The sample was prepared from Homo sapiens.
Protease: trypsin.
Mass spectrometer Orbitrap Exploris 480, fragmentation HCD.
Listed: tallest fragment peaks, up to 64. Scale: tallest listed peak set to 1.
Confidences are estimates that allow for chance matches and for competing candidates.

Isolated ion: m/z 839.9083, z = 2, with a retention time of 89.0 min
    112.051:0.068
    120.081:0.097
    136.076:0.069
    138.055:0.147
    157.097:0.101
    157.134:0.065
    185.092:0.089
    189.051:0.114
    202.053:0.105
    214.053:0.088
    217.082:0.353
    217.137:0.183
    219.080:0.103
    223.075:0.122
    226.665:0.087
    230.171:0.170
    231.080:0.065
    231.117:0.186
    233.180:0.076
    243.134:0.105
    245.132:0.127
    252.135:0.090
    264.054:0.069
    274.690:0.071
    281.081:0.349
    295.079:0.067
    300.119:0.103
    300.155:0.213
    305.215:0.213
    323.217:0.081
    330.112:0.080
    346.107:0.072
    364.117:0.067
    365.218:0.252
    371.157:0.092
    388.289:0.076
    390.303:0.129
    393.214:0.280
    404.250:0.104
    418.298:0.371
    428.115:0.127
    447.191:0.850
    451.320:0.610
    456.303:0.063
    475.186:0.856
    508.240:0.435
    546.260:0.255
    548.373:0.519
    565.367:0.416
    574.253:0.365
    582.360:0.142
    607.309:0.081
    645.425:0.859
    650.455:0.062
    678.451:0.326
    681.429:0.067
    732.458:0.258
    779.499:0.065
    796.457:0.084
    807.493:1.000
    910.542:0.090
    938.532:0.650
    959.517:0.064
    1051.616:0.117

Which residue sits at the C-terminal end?
D, that is, aspartate.

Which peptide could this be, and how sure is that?
[TMTpro]-LFLEMLEAM[Oxidation]M[Oxidation]D (99%)

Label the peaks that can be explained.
{"immonium F": 120.081, "y2-CH4SO": 217.082, "y2": 281.081, "whole tag": 305.215, "y3-CH4SO": 364.117, "a1": 390.303, "b1": 418.298, "y3": 428.115, "b2": 565.367, "a3": 650.455, "b3": 678.451, "a4": 779.499, "b4": 807.493, "a5": 910.542, "b5": 938.532, "b6": 1051.616}

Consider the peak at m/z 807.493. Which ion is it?
For m/z 807.493, the assignment is b4: the first 4 residues (LFLE), charge 1+.